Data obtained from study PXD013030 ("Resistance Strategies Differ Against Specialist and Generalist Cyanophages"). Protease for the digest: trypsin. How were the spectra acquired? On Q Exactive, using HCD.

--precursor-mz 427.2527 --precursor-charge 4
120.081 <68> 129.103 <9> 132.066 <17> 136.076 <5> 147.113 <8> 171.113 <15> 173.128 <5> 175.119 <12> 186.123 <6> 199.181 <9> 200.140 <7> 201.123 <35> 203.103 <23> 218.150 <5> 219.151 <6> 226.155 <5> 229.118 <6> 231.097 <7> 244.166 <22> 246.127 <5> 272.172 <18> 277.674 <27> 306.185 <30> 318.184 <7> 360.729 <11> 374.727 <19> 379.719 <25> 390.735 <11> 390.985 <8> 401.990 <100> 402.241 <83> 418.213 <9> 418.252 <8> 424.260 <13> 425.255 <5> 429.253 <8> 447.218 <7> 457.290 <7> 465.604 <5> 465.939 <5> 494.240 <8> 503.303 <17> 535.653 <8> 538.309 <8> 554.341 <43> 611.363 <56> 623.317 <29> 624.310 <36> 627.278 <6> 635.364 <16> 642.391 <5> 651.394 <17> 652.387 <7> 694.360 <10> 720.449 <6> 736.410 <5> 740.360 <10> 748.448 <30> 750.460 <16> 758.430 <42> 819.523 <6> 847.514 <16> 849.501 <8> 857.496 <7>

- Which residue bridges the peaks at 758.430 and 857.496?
  gap=99.066; residue=valine (V); residue mass=99.068

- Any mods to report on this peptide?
  Yes. Reportable: carbamidomethylation on K14.

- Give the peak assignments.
  y1 +R 175.119; y2 +P 272.172; y3 +K(cam) 457.290; y4 +P 554.341; y4(2+) 277.674; y5 +G 611.363; y5(2+) 306.185; y6 +F 758.430; y6(2+) 379.719; y7 +V 857.496; y7(2+) 429.253; y13(3+) 465.604; y14(3+) +L 503.303; y15(3+) +P 535.653; y15(4+) 401.990; b8 736.410; b9 +I 849.501; b9(2+) 425.255; a2 171.113; immonium F 120.081; y15(4+)+i 402.241; y13(3+)+i 465.939

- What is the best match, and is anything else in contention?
  - TPLRPGGGIVFGPK(cam)PR - 0.90